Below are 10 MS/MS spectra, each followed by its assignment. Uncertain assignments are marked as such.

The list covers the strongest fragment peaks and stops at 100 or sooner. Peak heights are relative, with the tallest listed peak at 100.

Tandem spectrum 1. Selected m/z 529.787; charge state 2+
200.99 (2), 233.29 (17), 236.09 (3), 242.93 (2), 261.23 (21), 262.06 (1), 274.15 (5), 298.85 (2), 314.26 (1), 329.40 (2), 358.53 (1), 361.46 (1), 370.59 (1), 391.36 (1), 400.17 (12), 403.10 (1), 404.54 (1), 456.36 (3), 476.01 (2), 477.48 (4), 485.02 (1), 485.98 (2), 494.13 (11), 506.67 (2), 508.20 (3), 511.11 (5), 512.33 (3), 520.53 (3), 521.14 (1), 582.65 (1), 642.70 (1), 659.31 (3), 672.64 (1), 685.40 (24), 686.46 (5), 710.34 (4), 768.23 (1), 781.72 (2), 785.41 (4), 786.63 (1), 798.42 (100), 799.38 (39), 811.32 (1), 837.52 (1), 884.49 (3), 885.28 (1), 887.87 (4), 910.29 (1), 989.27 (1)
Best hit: no reliable match

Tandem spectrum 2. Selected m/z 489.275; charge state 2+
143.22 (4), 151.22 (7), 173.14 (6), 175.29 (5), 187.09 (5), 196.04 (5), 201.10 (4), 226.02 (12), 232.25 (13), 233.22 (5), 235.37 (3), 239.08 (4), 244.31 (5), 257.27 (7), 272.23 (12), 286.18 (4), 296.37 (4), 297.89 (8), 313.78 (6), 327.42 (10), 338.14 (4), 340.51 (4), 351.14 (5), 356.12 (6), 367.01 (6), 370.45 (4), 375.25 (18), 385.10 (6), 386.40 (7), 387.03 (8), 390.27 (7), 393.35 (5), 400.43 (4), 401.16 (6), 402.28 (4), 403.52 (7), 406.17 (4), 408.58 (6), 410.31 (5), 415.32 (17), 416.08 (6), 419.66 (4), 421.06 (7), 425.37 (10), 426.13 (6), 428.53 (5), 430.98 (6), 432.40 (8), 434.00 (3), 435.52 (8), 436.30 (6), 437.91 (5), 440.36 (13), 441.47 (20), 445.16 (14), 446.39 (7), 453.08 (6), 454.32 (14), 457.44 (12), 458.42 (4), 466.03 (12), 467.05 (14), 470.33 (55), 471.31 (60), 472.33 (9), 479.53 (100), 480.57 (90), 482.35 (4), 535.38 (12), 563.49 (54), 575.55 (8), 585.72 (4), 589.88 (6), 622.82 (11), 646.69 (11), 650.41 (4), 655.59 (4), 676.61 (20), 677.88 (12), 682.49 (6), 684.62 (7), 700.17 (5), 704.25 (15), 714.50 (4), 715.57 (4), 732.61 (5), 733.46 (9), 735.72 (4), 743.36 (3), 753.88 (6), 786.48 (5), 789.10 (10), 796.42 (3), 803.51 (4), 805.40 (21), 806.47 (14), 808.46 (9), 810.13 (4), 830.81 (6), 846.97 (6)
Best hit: DGKNGLVFK, 60%; alternatively anything else, 40%
Assignments: {"173.14": "b2", "375.25": "y3-H2O", "393.35": "y3", "415.32": "b4", "454.32": "b5-H2O", "563.49": "y5", "684.62": "b7", "805.40": "y7", "806.47": "y7 isotope"}

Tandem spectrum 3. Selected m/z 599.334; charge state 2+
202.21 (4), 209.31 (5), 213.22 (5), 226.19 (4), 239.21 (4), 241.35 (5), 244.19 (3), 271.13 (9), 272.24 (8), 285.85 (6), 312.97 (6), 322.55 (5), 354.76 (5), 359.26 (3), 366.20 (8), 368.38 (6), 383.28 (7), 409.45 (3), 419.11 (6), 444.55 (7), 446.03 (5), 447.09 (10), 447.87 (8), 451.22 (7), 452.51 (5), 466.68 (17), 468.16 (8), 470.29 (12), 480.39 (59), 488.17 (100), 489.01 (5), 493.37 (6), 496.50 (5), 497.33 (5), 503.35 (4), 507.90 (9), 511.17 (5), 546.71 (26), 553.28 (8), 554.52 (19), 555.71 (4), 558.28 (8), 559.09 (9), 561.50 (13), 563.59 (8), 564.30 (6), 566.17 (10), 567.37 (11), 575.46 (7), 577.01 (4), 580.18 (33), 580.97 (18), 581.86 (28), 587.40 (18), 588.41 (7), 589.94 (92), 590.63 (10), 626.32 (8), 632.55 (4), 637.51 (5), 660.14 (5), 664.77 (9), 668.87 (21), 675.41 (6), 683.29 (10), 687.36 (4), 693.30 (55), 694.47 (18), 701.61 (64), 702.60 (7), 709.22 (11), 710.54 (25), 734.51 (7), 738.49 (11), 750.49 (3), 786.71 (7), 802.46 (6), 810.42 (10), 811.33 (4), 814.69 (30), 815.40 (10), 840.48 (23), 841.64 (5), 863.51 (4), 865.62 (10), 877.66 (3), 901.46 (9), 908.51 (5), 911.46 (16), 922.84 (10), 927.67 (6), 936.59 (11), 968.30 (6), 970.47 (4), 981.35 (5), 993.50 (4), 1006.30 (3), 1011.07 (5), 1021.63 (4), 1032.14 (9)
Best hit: GNVLLNVPTDR, 80%; alternatively anything else, 20%
Assignments: {"271.13": "b3", "366.20": "b4-H2O", "470.29": "y4-H2O", "480.39": "b5-NH3", "488.17": "y4", "489.01": "y4 isotope", "587.40": "y5", "588.41": "y5 isotope", "589.94": "p-H2O++", "701.61": "y6", "702.60": "y6 isotope", "710.54": "b7", "814.69": "y7", "908.51": "b9", "927.67": "y8"}

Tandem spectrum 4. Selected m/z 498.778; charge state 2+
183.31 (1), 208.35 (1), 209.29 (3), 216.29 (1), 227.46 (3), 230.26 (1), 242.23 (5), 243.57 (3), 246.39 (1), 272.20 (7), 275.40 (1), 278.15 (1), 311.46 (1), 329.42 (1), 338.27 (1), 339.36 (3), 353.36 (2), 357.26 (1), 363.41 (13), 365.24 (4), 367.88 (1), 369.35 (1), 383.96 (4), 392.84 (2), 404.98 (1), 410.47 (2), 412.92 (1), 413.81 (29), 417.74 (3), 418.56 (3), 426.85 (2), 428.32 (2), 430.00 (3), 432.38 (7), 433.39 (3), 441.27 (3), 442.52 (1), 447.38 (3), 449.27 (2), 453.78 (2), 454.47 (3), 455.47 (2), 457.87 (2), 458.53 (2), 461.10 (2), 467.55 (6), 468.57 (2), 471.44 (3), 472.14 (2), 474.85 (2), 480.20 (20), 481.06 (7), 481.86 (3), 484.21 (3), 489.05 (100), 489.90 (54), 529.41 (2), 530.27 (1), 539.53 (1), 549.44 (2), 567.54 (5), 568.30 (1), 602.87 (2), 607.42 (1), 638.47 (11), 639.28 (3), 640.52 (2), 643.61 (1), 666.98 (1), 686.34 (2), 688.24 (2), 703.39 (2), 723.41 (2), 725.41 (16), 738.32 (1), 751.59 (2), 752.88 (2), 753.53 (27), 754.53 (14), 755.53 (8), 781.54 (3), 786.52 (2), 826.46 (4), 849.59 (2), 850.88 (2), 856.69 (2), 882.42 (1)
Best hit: unknown

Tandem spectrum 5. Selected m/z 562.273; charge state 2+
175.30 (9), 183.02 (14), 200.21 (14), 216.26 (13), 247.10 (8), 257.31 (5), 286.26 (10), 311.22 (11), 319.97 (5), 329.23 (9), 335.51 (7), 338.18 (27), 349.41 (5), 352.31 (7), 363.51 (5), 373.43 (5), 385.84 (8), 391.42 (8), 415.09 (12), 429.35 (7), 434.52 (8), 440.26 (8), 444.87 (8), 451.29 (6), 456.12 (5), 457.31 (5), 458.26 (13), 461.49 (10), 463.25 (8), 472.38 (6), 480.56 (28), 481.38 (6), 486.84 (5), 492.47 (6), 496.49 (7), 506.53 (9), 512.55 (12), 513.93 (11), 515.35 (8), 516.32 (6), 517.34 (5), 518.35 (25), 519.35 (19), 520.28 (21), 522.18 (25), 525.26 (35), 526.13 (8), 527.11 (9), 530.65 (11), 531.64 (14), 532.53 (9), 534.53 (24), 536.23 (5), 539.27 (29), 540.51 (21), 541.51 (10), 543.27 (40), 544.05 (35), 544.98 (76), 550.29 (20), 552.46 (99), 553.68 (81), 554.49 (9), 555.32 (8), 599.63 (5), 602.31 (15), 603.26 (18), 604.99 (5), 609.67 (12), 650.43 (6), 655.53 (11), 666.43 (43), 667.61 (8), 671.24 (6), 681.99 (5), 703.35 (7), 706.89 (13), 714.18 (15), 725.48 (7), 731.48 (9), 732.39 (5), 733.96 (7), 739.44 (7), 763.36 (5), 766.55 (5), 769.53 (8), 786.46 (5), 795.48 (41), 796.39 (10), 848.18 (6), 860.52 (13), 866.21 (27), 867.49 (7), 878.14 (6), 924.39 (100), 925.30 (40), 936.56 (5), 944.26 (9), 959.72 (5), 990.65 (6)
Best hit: AQEEGSALYR, 99%
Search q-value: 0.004
Source protein: Uncharacterized protein (M408DRAFT_259618, A0A0C2WZE3)
Location: 128-137
Assignments: {"175.30": "y1", "200.21": "b2", "311.22": "b3-H2O", "329.23": "b3", "338.18": "y2", "440.26": "b4-H2O", "451.29": "y3", "458.26": "b4", "515.35": "b5", "602.31": "b6", "666.43": "y6", "667.61": "y6 isotope", "786.46": "b8", "795.48": "y7", "796.39": "y7 isotope", "924.39": "y8", "925.30": "y8 isotope"}

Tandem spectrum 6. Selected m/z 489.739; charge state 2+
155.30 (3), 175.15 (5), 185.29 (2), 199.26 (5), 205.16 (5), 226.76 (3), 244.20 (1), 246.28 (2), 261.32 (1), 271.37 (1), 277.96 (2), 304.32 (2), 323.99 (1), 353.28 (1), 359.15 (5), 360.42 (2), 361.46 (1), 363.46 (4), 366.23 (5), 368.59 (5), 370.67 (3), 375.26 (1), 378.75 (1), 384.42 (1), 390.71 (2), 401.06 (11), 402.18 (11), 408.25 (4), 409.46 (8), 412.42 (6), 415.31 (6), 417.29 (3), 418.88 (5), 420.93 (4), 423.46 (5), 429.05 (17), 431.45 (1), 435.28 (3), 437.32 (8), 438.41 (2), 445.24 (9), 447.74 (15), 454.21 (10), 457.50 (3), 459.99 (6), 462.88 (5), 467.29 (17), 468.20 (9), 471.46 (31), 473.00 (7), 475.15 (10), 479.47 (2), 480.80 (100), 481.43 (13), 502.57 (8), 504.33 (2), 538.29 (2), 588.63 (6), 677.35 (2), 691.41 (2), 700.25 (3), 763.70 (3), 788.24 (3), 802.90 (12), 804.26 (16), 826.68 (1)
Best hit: QDFLDNAR, 55%; alternatively anything else, 45%
Assignments: {"175.15": "y1", "475.15": "y4", "480.80": "p-H2O++", "804.26": "b7"}

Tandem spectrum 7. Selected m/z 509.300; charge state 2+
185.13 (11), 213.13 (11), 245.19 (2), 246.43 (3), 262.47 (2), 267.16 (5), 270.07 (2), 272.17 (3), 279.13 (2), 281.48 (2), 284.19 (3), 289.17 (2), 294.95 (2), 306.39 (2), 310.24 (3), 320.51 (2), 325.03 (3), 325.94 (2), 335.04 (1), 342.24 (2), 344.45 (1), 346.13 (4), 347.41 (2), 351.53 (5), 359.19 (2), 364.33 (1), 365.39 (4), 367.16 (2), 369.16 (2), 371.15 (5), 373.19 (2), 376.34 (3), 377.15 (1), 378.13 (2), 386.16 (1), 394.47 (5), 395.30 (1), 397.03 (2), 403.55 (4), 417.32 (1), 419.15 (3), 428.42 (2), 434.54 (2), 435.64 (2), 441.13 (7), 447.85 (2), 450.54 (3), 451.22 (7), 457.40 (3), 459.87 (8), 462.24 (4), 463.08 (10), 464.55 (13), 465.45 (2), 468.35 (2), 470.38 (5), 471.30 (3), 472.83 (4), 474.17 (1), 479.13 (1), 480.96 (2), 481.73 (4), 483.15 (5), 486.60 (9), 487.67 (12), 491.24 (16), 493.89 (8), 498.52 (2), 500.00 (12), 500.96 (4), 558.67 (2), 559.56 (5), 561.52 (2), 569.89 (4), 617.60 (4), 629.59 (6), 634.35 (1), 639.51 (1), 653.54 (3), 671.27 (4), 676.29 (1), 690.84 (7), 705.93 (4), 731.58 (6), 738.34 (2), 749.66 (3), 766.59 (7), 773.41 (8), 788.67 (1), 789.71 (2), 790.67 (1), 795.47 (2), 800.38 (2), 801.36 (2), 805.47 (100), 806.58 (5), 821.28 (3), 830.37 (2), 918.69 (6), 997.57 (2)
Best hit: VLDELTLSK, 45%; alternatively anything else, 55%
Assignments: {"185.13": "a2", "213.13": "b2", "310.24": "b3-H2O", "347.41": "y3", "457.40": "b4", "459.87": "y8++", "653.54": "b6-H2O", "766.59": "b7-H2O", "805.47": "y7", "806.58": "y7 isotope", "918.69": "y8"}

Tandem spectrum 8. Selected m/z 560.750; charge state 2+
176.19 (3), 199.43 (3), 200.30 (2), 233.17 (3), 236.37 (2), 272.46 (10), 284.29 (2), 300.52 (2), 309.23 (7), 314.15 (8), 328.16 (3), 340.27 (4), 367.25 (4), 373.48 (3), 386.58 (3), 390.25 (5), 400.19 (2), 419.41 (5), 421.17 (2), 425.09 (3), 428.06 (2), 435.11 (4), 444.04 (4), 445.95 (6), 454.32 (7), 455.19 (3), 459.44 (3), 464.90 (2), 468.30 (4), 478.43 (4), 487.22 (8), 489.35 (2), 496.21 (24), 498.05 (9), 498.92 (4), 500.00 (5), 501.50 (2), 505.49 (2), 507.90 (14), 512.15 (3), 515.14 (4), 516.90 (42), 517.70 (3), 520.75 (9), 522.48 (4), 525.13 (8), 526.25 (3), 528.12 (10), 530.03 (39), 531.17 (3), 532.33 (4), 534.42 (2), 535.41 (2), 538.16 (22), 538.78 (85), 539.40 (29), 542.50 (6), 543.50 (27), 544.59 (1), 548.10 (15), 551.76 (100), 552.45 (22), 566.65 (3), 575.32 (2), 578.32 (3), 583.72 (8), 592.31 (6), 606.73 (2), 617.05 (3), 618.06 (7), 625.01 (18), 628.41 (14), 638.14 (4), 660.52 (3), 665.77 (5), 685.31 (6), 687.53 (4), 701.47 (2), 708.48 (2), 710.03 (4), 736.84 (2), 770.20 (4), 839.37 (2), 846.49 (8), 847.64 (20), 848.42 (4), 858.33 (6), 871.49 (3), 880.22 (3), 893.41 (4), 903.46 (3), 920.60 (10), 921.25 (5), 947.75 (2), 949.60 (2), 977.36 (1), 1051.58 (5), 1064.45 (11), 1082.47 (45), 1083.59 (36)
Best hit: no reliable match

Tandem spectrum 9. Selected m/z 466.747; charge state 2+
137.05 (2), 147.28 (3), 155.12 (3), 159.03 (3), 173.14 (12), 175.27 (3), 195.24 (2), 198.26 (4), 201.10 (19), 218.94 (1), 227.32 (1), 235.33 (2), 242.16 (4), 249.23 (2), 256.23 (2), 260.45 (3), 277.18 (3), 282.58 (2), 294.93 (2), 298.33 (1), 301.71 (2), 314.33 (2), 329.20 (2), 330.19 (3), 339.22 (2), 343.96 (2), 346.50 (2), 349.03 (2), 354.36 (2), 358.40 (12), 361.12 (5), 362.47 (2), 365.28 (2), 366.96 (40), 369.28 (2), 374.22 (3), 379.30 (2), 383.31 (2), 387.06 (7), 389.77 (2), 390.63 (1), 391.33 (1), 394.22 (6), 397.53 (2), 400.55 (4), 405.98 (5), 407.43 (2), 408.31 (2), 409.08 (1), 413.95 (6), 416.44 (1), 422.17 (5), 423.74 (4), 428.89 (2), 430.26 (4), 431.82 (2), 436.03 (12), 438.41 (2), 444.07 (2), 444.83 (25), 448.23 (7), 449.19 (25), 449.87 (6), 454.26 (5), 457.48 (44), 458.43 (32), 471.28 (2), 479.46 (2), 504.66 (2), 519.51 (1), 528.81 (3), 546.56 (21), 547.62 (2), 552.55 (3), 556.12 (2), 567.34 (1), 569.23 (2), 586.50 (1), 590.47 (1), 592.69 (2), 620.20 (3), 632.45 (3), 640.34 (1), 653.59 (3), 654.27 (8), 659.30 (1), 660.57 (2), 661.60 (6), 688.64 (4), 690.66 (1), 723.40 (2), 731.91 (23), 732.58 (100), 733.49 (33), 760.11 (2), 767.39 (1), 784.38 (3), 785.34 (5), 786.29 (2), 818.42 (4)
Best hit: unidentified

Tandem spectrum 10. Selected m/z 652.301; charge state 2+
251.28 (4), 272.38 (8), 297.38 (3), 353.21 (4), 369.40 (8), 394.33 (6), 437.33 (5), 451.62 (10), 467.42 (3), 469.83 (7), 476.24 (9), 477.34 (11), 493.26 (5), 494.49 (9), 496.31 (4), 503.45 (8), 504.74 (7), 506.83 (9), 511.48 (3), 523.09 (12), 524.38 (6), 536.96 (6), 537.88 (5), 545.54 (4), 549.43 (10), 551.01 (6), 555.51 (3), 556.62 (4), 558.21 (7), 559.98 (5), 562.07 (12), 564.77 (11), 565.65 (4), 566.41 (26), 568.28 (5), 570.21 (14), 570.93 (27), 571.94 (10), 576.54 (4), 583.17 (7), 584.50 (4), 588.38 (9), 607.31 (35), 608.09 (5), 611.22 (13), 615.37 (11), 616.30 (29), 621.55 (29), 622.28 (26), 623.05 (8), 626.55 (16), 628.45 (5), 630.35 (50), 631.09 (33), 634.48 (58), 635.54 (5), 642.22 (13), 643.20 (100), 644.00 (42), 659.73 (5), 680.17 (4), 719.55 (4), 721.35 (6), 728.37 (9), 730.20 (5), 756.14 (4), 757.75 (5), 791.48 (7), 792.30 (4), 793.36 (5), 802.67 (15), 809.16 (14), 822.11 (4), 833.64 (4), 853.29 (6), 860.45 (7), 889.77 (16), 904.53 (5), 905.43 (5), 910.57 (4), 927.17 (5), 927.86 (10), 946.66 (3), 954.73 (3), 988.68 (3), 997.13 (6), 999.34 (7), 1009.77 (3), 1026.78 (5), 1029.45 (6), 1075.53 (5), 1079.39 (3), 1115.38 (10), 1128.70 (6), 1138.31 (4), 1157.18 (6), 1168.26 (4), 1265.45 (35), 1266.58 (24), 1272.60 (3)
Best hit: no confident match

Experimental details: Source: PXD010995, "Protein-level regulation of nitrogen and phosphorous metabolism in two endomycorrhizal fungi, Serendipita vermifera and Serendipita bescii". The biological source of the sample is Serendipita vermifera MAFF 305830. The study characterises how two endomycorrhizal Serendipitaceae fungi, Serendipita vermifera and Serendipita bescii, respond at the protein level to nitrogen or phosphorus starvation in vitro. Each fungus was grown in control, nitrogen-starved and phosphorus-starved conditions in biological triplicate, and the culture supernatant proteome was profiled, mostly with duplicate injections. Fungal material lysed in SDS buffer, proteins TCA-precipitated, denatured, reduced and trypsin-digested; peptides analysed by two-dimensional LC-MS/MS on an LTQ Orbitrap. Digestion was done with trypsin. The fragment scans are low resolution (about ±0.5 m/z).